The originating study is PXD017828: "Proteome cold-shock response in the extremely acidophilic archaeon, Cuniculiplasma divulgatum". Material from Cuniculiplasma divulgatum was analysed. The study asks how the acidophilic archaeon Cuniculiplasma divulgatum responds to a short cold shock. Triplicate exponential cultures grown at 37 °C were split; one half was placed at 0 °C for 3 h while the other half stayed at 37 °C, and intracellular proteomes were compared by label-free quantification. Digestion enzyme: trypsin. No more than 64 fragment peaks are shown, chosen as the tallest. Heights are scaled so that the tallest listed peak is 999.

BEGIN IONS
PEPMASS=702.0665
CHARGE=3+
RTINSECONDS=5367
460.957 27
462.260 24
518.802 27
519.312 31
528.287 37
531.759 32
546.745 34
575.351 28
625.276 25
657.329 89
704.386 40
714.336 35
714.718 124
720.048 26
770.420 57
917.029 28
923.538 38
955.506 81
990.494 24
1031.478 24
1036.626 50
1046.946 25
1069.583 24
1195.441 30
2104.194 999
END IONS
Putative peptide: TKQNPLQLLINAIENAAPR
Probability correct: 0.90
Other possibilities: none close
Formula: C92H158N28O28; Error: -1.1 ppm; Matched intensity: 74%; Cleavages seen: 7 of 18; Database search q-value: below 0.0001; Protein's organism: Cuniculiplasma divulgatum; Measured neutral mass: 2103.178 Da; Stretches of unproven order: T1-L8, N11-A12, N15-A17, P18-R19
Interpreted peaks: 462.260 -> b8++; 518.802 -> b9++; 528.287 -> y5; 575.351 -> b10++; 657.329 -> y6; 770.420 -> y7; 917.029 -> b17++; 923.538 -> b8; 955.506 -> y9; 1036.626 -> b9; 2104.194 -> parent